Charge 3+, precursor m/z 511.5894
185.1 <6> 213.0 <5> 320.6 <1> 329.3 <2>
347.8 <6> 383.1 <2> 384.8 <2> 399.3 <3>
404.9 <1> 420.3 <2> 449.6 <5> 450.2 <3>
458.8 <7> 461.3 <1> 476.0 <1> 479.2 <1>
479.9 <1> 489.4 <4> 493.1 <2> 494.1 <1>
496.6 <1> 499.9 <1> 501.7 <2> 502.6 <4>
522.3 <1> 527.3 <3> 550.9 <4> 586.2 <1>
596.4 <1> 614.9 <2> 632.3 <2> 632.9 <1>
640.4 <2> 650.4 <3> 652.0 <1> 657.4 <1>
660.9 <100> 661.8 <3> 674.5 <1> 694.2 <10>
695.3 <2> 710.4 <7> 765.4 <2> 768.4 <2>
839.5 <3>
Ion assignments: 550.9: y10^2, 660.9: y12^2, 710.4: y13^2, 213.0: b2, 694.2: b13^2, 185.1: a2
Peptide: LVGYGISNMQHGEK (confidence 0.90)
PTMs: none
Chemical formula: C66H105N19O21S
Calculated monoisotopic mass: 1531.7453 Da
Intensity explained: 61%
Bond coverage: 4 of 13
Neutral mass: 1531.746 Da
Order taken from the database: G3-Y4, G5-E13

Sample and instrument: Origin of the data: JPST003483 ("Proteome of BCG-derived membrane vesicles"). This one is from Mycobacterium tuberculosis variant bovis BCG. The proteomes of membrane vesicles (extracellular vesicles) from Mycobacterium bovis BCG were compared between two culture conditions: static culture in Sauton's medium, used for vaccine production, and planktonic culture in Mueller-Hinton II broth. Two samples came from each condition. The sample: strain: BCG; material: membrane vesicles; extract: SDS-PAGE in-gel tryptic digest. The protein sample was treated with trypsin for digestion. Spectrometer: LTQ Orbitrap Velos Pro. MS2 resolution: low (0.5 m/z tolerance).